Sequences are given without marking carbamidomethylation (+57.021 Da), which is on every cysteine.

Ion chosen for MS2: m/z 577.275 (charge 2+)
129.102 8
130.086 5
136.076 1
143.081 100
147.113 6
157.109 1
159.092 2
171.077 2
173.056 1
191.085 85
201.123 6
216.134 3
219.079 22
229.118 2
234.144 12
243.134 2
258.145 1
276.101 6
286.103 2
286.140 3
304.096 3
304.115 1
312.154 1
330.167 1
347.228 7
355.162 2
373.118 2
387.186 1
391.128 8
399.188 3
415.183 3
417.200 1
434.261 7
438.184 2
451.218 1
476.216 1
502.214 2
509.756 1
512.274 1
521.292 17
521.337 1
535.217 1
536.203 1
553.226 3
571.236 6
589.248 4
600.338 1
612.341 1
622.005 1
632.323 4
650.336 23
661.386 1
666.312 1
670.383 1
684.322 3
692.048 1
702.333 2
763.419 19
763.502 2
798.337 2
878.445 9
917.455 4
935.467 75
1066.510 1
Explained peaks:
129.102: y1-H2O+
130.086: y1-NH3+
147.113: y1+
173.056: int GD
191.085: a2+
201.123: int SI
216.134: y2-H2O+
219.079: b2+
229.118: int DI
234.144: y2+
243.134: int IE
276.101: b3+
286.103: int ESS-H2O
286.140: int GDI
304.096: int MGD
304.115: int ESS
312.154: int IES-H2O
330.167: int IES
347.228: y3+
373.118: b4-H2O+
391.128: b4+
415.183: int GDIE
417.200: int IESS
434.261: y4+
521.292: y5+
632.323: y6-H2O+
650.336: y6+
763.419: y7+
878.445: y8+
917.455: y9-H2O+
935.467: y9+
1066.510: y10+
Candidates:
1. SMGDIESSISK (secure)
Modified residues: none; Backbone bonds with an ion: 10 of 10; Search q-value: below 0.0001; From protein: m7GpppN-mRNA hydrolase (LOC113493800, A0A7E5VH31); Position in protein: 265-275; Organism: Trichoplusia ni; Order not shown by the fragments: none

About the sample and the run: Derived from Trichoplusia ni. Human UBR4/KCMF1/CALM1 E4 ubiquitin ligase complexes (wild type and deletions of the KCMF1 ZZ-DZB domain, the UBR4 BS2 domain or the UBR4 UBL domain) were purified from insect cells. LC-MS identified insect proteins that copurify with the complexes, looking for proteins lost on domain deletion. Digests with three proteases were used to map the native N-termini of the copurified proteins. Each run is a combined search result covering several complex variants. Sample details: strain: High Five cells; material: purified recombinant human UBR4/KCMF1/CALM1 complex with copurified insect proteins; extract: HisTrap affinity and size-exclusion purification. For digestion, trypsin was used. Acquired on Orbitrap Exploris 480 with HCD.